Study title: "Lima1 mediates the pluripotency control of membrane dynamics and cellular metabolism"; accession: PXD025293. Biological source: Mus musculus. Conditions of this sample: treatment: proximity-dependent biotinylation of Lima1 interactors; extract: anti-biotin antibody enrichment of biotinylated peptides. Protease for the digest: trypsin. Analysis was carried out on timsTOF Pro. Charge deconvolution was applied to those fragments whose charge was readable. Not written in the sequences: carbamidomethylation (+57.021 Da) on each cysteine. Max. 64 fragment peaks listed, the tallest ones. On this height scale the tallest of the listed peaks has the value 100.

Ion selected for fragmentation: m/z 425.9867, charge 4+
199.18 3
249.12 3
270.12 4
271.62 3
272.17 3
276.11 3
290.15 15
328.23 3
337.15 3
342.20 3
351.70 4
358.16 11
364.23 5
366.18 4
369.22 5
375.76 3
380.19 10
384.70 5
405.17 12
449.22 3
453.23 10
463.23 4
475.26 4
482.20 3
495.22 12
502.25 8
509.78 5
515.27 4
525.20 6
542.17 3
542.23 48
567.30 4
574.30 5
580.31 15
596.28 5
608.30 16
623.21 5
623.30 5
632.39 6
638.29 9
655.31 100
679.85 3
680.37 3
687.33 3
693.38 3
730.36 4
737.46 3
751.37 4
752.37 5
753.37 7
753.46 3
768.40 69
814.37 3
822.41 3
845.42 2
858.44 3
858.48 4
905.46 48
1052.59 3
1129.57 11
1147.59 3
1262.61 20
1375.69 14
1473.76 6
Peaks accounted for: 290.15 -> y2 +DR; 405.17 -> y3 +D; 542.23 -> y4 +H; 271.62 -> y4²⁺; 655.31 -> y5 +L; 768.40 -> y6 +L; 384.70 -> y6²⁺; 905.46 -> y7 +H; 453.23 -> y7²⁺; 509.78 -> y8²⁺ +I; 1147.59 -> y9 +E; 574.30 -> y9²⁺; 1262.61 -> y10 +D; 1375.69 -> y11 +L; 525.20 -> y4-NH3; 638.29 -> y5-NH3; 751.37 -> y6-NH3; 1129.57 -> y9-H2O; 199.18 -> a2; 358.16 -> int(LDE); 364.23 -> int(IHL); 366.18 -> int(LHD); 495.22 -> int(DEIH)
Candidates, best first:
* LIVLDEIHLLHDDR (high)
Modifications: none
Calculated mass: 1699.9257 Da
Error: -4.7 ppm
Matched intensity: 70%
Bond coverage: 10 of 13
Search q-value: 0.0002
Protein: U5 small nuclear ribonucleoprotein 200 kDa helicase (Snrnp200, Q6P4T2)
Residues: 611-624
Neutral mass: 1699.918 Da